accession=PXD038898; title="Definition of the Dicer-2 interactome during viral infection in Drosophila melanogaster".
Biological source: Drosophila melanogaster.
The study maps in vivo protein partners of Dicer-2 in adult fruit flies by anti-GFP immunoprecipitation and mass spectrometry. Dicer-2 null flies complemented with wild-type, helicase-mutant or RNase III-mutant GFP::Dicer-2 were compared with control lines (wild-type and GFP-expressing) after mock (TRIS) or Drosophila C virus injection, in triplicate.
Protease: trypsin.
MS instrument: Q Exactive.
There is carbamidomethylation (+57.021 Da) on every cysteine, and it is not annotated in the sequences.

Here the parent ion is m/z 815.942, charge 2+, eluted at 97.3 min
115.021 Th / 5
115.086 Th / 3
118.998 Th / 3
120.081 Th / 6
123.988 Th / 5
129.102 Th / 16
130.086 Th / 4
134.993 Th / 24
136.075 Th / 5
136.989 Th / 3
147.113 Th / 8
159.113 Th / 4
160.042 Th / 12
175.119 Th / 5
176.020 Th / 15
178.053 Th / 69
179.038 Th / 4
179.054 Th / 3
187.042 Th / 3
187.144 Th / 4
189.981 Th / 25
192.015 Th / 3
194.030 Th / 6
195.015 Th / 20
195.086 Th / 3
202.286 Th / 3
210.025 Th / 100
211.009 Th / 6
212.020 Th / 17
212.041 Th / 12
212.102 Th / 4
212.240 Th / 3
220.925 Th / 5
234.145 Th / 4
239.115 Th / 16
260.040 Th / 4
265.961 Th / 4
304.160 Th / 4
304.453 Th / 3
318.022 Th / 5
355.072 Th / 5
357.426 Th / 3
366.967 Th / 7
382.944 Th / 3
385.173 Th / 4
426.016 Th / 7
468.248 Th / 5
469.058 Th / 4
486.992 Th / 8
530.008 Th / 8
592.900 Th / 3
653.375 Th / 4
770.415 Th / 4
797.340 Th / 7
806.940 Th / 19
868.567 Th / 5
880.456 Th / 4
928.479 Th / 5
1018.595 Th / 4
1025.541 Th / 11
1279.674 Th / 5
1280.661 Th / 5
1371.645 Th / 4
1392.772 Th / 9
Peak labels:
* 147.11 = y1 +K
* 468.25 = y4 +SAY
* 1018.60 = y10
* 1279.67 = y13 +SSS
* 1392.77 = y14 +I
* 239.12 = b2 +HT
* 880.46 = b9
* 129.10 = y1-H2O
* 130.09 = y1-NH3
* 806.94 = parent-H2O 2+
* 136.08 = immonium Y
Likeliest peptide: HTISSSPAVVAISAYK
Estimated probability: 90%
Could also be: n/a
Formula: C73H119N19O23
Calculated monoisotopic mass: 1629.8726 Da
Explained intensity: 16%
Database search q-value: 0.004
Protein match: Cleavage and polyadenylation specificity factor subunit 1 (Cpsf160, Q9V726)
Protein positions: 692-707
Measured neutral mass: 1629.869 Da